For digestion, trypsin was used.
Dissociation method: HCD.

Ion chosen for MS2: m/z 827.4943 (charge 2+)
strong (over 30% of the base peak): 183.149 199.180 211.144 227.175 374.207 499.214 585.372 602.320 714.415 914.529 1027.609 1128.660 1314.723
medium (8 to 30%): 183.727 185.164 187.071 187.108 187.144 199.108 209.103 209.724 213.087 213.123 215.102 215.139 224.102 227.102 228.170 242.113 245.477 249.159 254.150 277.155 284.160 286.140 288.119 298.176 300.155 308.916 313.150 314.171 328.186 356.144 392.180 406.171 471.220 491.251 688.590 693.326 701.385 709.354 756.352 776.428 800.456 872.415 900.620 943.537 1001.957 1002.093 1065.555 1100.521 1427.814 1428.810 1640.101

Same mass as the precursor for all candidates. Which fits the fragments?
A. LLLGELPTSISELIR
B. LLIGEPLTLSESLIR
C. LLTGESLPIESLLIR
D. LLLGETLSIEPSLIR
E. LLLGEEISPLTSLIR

Final answer: D, LLLGETLSIEPSLIR. Looking at matched b and y ions, we get 5 for A, 5 for B, 3 for C, 8 for D and 5 for E.

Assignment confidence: near certain
Interpreted peaks: {"914.529": "y8", "585.372": "y5", "227.175": "b2", "1314.723": "y12", "199.180": "a2", "714.415": "y6", "1027.609": "y9", "1128.660": "y10", "300.155": "int. LGE", "1428.810": "y13 isotope", "1427.814": "y13", "288.119": "int. GET", "298.176": "int. PSL"}